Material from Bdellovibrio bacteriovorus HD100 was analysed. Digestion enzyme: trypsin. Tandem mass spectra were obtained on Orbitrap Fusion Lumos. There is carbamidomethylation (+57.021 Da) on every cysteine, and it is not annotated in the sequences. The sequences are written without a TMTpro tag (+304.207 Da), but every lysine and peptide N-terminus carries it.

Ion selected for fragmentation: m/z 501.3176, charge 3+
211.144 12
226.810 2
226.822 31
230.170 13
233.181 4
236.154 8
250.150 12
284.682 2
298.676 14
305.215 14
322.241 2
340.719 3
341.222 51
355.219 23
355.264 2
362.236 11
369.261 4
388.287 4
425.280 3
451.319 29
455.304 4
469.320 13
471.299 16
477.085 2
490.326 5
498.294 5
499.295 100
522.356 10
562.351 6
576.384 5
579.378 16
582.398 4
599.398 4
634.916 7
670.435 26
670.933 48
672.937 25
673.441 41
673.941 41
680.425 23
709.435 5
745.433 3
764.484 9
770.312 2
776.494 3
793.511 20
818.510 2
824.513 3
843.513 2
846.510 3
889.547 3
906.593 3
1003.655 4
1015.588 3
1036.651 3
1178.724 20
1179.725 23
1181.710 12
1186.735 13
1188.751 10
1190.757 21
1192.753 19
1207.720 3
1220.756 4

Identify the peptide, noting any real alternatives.
GHPLLTQK
Match confidence: 0.99

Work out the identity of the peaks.
250.150 (b2^2) | 298.676 (b3^2) | 305.215 (tag ion) | 340.719 (y3^2) | 355.219 (b4^2) | 362.236 (b1) | 451.319 (y1) | 471.299 (a2) | 499.295 (b2) | 562.351 (y2-NH3) | 579.378 (y2) | 680.425 (y3) | 709.435 (b4) | 793.511 (y4) | 906.593 (y5) | 1003.655 (y6)

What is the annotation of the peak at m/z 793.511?
The signal at m/z 793.511 corresponds to y4, namely the last 4 residues (LTQK), charge 1+.

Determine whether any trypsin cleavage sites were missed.
None were missed.

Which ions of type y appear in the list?
y1, y2, y3, y4, y5 and y6.

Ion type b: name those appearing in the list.
b1, b2, b3 and b4.